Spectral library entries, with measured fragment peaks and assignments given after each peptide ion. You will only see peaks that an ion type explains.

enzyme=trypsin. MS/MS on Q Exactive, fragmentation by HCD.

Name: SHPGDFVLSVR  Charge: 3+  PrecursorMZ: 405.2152
110.072	13	imm. H
120.081	45	imm. F
155.082	3	int(PG)
158.093	6	y1-NH3
159.113	6	int(SV-CO)
173.129	3	int(LS-CO)
175.119	28	y1
187.108	5	int(SV)
197.103	3	a2
201.124	4	int(LS)
225.098	29	b2
237.656	4	y4++
257.161	6	y2-NH3
270.108	16	int(PGD)
274.188	9	y2
344.193	4	y3-NH3
361.220	63	y3
417.177	19	int(PGDF)
456.294	6	y4-H2O
457.279	4	y4-NH3
474.304	100	y4
494.200	22	b5
516.246	5	int(PGDFV)
573.372	8	y5
613.274	13	a6
623.259	6	b6-H2O
641.268	45	b6
740.338	13	b7
P(correct): 99%

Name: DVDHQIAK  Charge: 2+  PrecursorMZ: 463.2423
101.072	9	imm. Q
110.072	37	imm. H
129.103	77	y1-H2O
130.087	44	y1-NH3
147.113	64	y1
187.108	100	a2
215.103	14	b2
218.151	22	y2
298.679	10	y5++
356.194	16	y6++
381.151	18	int(DHQ)
459.290	10	y4
494.237	11	int(DHQI)
595.248	35	b5
596.354	16	y5
708.335	20	b6
711.380	37	y6
779.370	10	b7
P(correct): 99%

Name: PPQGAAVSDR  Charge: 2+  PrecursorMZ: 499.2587
101.072	10	imm. Q
129.066	10	int(GA)
175.119	45	y1
195.113	9	b2
198.126	10	int(PQ-CO)
226.119	28	int(PQ)
283.140	7	int(PQG)
377.180	13	y3
393.201	15	y8-H2O++
442.219	20	y9-NH3++
450.731	100	y9++
476.249	12	y4
547.286	15	y5
618.321	9	y6
675.343	80	y7
786.376	11	y8-NH3
803.402	43	y8
823.396	9	b9
900.455	49	y9
P(correct): 99%

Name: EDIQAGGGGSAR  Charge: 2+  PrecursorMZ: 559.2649
101.071	23	imm. Q
141.066	7	int(SA-H2O)
158.093	7	y1-NH3
159.077	10	int(SA)
175.119	16	y1
227.067	12	b2-H2O
242.151	14	int(IQ)
245.077	42	b2
340.151	12	b3-H2O
358.161	8	b3
371.684	15	y9-H2O++
447.232	10	y5
468.210	7	b4-H2O
504.253	16	y6
561.275	90	y7
632.312	100	y8
743.345	21	y9-NH3
760.371	47	y9
P(correct): 99%

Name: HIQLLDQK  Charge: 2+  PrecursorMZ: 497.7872
110.072	100	imm. H
129.103	45	y1-H2O
130.086	19	y1-NH3
147.113	36	y1
223.156	65	a2
251.151	39	b2
257.162	26	y2-H2O
258.145	40	y2-NH3
275.172	25	y2
361.199	16	b3-H2O
492.294	20	b4
720.405	35	b6
744.431	18	y6
857.512	15	y7
P(correct): 99%